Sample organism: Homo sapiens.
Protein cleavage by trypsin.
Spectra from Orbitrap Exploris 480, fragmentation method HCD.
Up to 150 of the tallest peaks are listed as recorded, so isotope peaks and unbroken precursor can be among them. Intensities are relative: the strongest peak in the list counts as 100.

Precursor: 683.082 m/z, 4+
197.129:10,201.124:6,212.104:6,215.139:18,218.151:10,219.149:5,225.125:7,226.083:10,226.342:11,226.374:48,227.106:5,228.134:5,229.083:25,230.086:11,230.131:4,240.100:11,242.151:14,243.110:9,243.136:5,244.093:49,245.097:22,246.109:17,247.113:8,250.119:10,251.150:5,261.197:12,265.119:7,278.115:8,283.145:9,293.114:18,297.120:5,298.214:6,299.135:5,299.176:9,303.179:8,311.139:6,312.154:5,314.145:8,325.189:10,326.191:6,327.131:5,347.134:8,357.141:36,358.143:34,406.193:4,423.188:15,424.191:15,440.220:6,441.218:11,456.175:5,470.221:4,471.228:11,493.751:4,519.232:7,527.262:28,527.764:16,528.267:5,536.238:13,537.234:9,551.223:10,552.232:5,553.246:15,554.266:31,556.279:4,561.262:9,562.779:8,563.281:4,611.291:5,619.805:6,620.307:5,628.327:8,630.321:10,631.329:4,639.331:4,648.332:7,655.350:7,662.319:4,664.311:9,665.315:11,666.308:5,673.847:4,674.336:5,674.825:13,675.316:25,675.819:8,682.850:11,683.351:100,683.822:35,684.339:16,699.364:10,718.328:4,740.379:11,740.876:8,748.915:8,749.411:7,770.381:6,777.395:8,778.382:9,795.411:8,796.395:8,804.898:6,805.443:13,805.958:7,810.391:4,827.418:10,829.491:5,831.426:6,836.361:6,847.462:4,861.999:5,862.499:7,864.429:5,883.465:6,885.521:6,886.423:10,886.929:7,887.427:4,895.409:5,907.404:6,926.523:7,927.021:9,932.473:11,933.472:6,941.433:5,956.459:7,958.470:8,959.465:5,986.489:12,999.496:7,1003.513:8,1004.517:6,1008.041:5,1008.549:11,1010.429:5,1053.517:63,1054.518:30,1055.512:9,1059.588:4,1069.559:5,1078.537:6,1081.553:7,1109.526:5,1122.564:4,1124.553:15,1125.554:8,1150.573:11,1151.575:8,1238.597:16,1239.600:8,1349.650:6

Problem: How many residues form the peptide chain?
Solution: Peptide length = 23 residues.

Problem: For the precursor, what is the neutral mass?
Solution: 2728.299 Da; that is (m/z − 1.00728) times 4.

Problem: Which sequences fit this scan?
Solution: ALNYSVFYYEIQNAPEQAC[+57.0215]HLAK [0.99]

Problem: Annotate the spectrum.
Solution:
y2+	218.151
y5+	628.327
y6+	699.364
y7+	827.418
y8+	956.459
y9+	1053.517
y9++	527.262
y10+	1124.553
y10++	562.779
y11+	1238.597
y11++	619.805
y13++	740.379
y14++	804.898
y15++	886.423
b3+	299.176
b6+	648.332
b7+	795.411
b8+	958.470
y2-NH3+	201.124
y5-NH3+	611.291
y7-NH3+	810.391
y8-NH3++	470.221
y10-NH3++	554.266
y12-NH3+	1349.650
y12-H2O++	674.825
y12-NH3++	675.316
y14-NH3++	796.395
b6-H2O+	630.321
b7-H2O+	777.395
b7-NH3+	778.382
b8-NH3+	941.433
internal QNA	314.145
internal YYE	456.175
y9++ iso1	527.764
y9++ iso2	528.267
y10++ iso1	563.281
y11++ iso1	620.307
b6-H2O+ iso1	631.329
y12-NH3++ iso1	675.819
y13++ iso1	740.876
y15++ iso1	886.929
y15++ iso2	887.427
b8+ iso1	959.465
y9+ iso1	1054.518
y9+ iso2	1055.512
y10+ iso1	1125.554
y11+ iso1	1239.600

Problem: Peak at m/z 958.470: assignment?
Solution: Assignment for m/z 958.470: b8+, i.e. the first 8 residues (ALNYSVFY), charge 1+.

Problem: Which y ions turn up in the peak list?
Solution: y2, y5, y6, y7, y8, y9, y10, y11, y13, y14 and y15.

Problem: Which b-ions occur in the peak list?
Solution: b3, b6, b7 and b8.

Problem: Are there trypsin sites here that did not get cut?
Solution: Zero.